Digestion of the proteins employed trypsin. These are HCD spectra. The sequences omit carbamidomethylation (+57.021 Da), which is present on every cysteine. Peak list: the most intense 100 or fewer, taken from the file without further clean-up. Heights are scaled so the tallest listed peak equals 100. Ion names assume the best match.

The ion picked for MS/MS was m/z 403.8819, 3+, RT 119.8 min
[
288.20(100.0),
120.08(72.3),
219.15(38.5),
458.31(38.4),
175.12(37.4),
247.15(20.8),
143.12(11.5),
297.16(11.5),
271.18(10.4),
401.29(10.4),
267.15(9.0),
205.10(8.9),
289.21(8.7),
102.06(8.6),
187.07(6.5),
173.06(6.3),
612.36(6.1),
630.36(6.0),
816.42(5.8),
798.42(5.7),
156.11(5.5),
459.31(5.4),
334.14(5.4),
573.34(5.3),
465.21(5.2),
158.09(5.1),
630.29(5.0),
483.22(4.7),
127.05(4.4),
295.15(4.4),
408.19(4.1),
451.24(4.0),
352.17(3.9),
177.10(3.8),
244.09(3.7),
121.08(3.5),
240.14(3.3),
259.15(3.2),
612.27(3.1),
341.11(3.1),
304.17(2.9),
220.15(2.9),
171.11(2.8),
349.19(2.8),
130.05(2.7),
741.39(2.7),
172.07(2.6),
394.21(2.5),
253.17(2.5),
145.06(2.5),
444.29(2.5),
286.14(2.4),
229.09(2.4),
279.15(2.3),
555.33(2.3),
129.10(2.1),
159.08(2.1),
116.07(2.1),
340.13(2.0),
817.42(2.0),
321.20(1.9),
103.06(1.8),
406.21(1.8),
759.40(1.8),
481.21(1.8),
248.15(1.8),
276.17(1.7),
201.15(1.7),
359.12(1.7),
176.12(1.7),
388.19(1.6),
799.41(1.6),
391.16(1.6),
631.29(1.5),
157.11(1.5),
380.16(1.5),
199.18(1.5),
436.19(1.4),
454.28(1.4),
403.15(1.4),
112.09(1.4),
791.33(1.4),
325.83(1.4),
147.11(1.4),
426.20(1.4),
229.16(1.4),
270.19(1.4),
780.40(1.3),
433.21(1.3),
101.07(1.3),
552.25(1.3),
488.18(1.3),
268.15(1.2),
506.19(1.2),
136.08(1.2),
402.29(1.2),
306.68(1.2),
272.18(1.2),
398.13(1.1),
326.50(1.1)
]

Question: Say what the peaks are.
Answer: y2 at 288.20 | immonium F at 120.08 | a2 at 219.15 | y4 at 458.31 | y1 at 175.12 | b2 at 247.15 | int GI-CO at 143.12 | y2-NH3 at 271.18 | y3 at 401.29 | int FF-CO at 267.15 | int FG at 205.10 | y2 M+1 at 289.21 | immonium E at 102.06 | int GE at 187.07 | int GD at 173.06 | y6 at 630.36 | y8 at 816.42 | y8-H2O at 798.42 | y4 M+1 at 459.31 | int FGE at 334.14 | y5 at 573.34 | y1-NH3 at 158.09 | int FF at 295.15 | b4 at 451.24 | int FFG at 352.17 | int FG-CO at 177.10 | int GEG at 244.09 | immonium F M+1 at 121.08 | a2 M+1 at 220.15 | int GI at 171.11 | y7-H2O at 741.39 | b3 at 394.21 | int GD-CO at 145.06 | int DGI at 286.14 | y5-H2O at 555.33 | int GE-CO at 159.08 | y8 M+1 at 817.42 | y7 at 759.40 | int FFGE at 481.21 | b2 M+1 at 248.15 | y3(2+) at 201.15 | int GEGD at 359.12 | y1 M+1 at 176.12 | int FGEG at 391.16 | y1-H2O at 157.11 | immonium R-NH3 at 112.09 | b8-H2O at 791.33 | y2-H2O at 270.19 | int FF-CO M+1 at 268.15 | y3 M+1 at 402.29 | y6-H2O(2+) at 306.68 | y2-NH3 M+1 at 272.18

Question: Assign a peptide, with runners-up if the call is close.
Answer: VFFGEGDGIIR
Reliability: 99%

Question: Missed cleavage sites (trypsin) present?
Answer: Missed cleavages: none.

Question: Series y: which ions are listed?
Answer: y1, y2, y3, y4, y5, y6, y7 and y8.

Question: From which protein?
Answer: Aldehyde oxidase (AOX1, Q06278), residues 447 to 457.